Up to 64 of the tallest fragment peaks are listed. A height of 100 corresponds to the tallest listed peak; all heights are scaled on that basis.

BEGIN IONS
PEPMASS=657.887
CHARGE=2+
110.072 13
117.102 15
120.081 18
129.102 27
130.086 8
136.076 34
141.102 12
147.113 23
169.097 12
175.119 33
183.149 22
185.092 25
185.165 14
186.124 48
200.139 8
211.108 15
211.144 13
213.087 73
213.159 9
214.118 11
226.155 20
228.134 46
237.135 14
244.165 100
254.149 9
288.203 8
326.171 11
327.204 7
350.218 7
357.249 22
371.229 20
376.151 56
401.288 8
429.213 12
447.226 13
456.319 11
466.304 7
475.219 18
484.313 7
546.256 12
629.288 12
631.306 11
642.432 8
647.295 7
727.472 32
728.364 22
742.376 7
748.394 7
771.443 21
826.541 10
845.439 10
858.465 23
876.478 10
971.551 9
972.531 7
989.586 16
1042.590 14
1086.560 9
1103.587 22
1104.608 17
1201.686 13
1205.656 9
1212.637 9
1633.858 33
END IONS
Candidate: IPDYVATVVLPK
Confidence: confident, 99%
Mods: none | Formula: C63H103N13O17 | Calculated monoisotopic mass: 1313.7595 Da | Matched intensity: 39% | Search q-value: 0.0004 | Residues whose order the peaks leave open: A6-V8
Annotated peaks: {"y1": 147.113, "y2": 244.165, "y3": 357.249, "y4": 456.319, "y7": 727.472, "y8": 826.541, "y11": 1201.686, "b2": 211.144, "b3": 326.171, "y1-H2O": 129.102, "y1-NH3": 130.086, "y2-H2O": 226.155, "b7-H2O": 742.376, "a2": 183.149, "internal VATV": 371.229, "internal PDY": 376.151, "internal PDYV": 475.219, "internal PDYVA": 546.256, "imm. Y": 136.076}

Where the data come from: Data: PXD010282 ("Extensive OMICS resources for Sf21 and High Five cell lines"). Species in the dataset: Spodoptera frugiperda and Trichoplusia ni. Conditions of this sample: strain: Sf21; material: cells; extract: tryptic peptides, high pH reversed-phase prefractionated; method: MaxQuant Andromeda peak list, HCD FTMS. Digestion protease: trypsin. Fragment m/z values are singly charged equivalents where a charge could be assigned, and as recorded otherwise.